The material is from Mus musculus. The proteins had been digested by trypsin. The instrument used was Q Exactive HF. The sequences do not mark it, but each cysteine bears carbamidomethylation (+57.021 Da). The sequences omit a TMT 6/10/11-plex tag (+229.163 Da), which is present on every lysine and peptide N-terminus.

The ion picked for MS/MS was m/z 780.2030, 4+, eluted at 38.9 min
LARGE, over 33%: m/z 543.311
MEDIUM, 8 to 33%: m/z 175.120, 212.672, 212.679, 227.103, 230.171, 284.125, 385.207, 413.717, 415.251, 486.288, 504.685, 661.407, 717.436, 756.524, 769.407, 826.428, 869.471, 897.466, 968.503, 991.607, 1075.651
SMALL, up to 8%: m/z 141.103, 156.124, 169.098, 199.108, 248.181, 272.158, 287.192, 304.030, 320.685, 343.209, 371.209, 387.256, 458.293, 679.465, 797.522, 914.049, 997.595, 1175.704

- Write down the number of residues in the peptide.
  22 residues long.

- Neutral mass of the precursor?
  It comes to 3116.783 Da, via (m/z − 1.00728) × 4.

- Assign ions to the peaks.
  b4: 543.311
tag ion: 230.171
y7²⁺: 756.524
b7: 826.428
internal GPE: 284.125
b8: 897.466
b3: 486.288
y13²⁺: 1075.651
b2: 415.251
internal PE: 227.103
b9: 968.503
y11²⁺: 991.607
y11³⁺: 661.407
b6: 769.407
y1: 175.120
a8: 869.471
y7³⁺: 504.685
y13³⁺: 717.436
internal AP-CO: 141.103
a2: 387.256
y3: 343.209
b1: 287.192
internal AP: 169.098
y5: 797.522
a3: 458.293
internal PE-CO: 199.108

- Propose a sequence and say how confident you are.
  GQAGPEGAAPAPEEDKKPKPAR
Confidence: confident, 99%

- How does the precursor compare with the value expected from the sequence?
  The calculated m/z is 780.2011, so the error is +2.4 ppm.

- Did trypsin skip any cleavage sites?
  Cleavage did not occur after K16; the total is 1.

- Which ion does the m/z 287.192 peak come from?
  The signal at m/z 287.192 corresponds to b1, namely the first residue (G), charge 1+.

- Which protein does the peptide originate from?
  Hypoxia up-regulated protein 1 (Hyou1, Q9JKR6), residues 670 to 691.